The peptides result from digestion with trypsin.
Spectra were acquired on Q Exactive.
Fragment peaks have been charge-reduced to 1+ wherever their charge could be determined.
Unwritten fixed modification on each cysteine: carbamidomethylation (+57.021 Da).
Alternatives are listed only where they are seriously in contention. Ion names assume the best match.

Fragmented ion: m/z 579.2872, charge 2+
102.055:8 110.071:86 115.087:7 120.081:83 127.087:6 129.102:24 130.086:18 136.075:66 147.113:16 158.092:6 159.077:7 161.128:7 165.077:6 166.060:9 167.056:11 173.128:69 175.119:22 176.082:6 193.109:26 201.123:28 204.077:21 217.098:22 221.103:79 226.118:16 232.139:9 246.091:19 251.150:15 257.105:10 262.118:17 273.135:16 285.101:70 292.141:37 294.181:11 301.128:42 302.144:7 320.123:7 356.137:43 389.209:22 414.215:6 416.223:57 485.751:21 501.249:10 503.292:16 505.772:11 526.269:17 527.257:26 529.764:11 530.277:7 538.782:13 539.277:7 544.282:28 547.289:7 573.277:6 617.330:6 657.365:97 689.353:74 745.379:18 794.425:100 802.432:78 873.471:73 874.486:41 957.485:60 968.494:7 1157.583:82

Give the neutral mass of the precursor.
1156.560 Da, obtained as 2 × (m/z − 1.00728).

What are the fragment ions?
y1 +R 175.119, y2 +G 232.139, y5 +IAS 503.292, y7 +GE 689.353, y8 +I 802.432, y9 +A 873.471, y10++ +H 505.772, b2 +M[Oxidation]H 285.101, b3 +A 356.137, y1-NH3 158.092, y3-NH3 302.144, b2-CH4SO 221.103, b3-CH4SO 292.141, a2 257.105, precursor-CH4SO++ 547.289, immonium E 102.055, immonium H 110.071

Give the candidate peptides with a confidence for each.
M[Oxidation]HAIGEIASGR
Probability correct: 0.90

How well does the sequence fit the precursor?
With a calculated m/z of 579.2902, the error comes to -5.2 ppm.

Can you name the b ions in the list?
b2 and b3.

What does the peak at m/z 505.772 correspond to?
At m/z 505.772 the ion is y10++, which denotes the last 10 residues (HAIGEIASGR), charge 2+.